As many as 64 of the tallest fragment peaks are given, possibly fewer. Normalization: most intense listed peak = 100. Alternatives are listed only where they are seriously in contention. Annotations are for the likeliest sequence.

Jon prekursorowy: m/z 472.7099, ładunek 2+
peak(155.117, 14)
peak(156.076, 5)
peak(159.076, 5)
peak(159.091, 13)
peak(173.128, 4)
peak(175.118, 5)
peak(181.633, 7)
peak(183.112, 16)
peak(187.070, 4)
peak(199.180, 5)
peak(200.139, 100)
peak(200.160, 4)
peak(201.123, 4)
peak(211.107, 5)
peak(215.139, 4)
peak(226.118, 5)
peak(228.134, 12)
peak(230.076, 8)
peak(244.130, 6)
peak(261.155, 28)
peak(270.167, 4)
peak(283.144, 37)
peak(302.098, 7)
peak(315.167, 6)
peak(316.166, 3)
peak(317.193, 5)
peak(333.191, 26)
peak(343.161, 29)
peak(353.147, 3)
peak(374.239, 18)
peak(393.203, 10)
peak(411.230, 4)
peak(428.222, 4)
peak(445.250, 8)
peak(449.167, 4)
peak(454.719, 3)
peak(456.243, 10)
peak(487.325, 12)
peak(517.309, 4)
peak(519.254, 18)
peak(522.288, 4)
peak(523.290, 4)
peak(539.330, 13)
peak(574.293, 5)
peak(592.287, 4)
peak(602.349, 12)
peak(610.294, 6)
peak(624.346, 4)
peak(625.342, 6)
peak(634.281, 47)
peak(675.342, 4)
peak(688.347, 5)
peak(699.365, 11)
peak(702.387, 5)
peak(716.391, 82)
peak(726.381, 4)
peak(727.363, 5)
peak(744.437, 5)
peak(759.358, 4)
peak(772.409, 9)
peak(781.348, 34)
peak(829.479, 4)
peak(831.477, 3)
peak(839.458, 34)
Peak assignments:
333.191  y2
519.254  y4
634.281  y5
781.348  y6
316.166  y2-NH3
283.144  a2
302.098  int. DGE
449.167  int. FDGE
159.091  imm. W
Peptide: YFDGEWK
ID confidence: good
Modified residues: none; Elemental formula: C46H57N9O13; Mass error: -2.5 ppm; Cleavages seen: 4 of 6; Protein's organism: Saccharomyces cerevisiae; Neutral mass: 943.405 Da; Residues the ladder does not order: G4-E5, W6-K7

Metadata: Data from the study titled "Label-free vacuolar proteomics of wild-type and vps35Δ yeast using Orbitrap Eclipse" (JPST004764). Sample origin: Saccharomyces cerevisiae. For digestion, trypsin was used. Instrument: Orbitrap Eclipse; fragmentation: HCD.